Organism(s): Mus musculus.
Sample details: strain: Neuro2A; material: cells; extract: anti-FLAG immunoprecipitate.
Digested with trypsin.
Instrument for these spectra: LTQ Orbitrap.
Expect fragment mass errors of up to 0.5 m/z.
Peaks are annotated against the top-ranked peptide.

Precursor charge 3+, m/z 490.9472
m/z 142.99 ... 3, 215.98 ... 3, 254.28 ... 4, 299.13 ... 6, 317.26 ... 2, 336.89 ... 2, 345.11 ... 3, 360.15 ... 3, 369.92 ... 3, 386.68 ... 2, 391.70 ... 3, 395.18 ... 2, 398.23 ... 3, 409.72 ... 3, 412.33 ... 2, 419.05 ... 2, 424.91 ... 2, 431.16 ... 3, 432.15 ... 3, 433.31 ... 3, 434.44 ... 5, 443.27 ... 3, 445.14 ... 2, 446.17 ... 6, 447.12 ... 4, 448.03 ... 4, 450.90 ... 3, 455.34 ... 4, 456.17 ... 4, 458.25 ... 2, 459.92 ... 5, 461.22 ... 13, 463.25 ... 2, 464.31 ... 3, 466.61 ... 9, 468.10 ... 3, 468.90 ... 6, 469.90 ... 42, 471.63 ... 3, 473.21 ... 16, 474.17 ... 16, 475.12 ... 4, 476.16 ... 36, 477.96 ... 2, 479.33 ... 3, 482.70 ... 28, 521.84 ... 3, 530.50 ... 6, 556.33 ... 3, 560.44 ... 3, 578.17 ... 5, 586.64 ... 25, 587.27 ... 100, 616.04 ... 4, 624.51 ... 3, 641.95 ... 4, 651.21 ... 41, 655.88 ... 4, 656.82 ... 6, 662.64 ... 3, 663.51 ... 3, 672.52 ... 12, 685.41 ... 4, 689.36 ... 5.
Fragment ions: 299.13 (b2), 412.33 (b3), 466.61 (y7²⁺), 560.44 (y4), 587.27 (y9²⁺), 651.21 (y10²⁺), 689.36 (y5)
Match: (cam)-LKLQLEEERQK (prob. 80%)
Precursor neutral mass: 1469.820 Da